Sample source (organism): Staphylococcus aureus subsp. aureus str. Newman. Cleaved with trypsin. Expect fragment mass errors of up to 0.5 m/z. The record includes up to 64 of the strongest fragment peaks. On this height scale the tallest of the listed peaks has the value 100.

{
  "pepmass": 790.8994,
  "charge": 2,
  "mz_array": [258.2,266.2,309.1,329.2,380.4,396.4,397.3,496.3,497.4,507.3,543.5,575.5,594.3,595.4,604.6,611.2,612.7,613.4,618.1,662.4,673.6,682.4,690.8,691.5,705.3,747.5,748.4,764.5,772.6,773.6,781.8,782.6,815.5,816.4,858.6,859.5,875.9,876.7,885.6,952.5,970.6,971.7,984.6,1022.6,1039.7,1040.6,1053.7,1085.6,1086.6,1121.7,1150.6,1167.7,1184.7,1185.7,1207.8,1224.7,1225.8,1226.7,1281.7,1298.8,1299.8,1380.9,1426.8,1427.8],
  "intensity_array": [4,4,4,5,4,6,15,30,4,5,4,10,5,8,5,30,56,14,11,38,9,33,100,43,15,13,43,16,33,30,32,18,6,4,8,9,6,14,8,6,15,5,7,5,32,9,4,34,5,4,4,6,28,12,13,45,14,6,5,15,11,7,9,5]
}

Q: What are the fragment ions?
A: 397.3: y3 +NQK(+8); 496.3: y4 +V; 611.2: y5 +D; 748.4: y6 +H; 876.7: y7 +Q; 1039.7: y8 +Y; 1224.7: y10 +GQ; 612.7: y10^2; 662.4: y11^2 +V; 1380.9: y12 +G; 690.8: y12^2; 747.5: y13^2 +I; 258.2: b3 +SIG; 705.3: b7; 970.6: b9 +QH; 1085.6: b10 +D; 1184.7: b11 +V; 1298.8: b12 +N; 1426.8: b13 +Q; 266.2: y2-17; 380.4: y3-17; 594.3: y5-17; 858.6: y7-18; 859.5: y7-17; 1022.6: y8-17; 1150.6: y9-17; 575.5: y9-18^2; 1207.8: y10-17; 396.4: b5-18; 815.5: b8-18; 952.5: b9-18; 1281.7: b12-17; 329.2: a4; 781.8: p-18^2; 497.4: y4 isotope; 971.7: b9 isotope; 1040.6: y8 isotope; 1086.6: b10 isotope; 1185.7: b11 isotope; 1225.8: y10 isotope; 1299.8: b12 isotope; 1427.8: b13 isotope

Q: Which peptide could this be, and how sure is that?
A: SIGVGQYQHDVNQK(+8)
Estimated confidence: very high
Other contenders: none in contention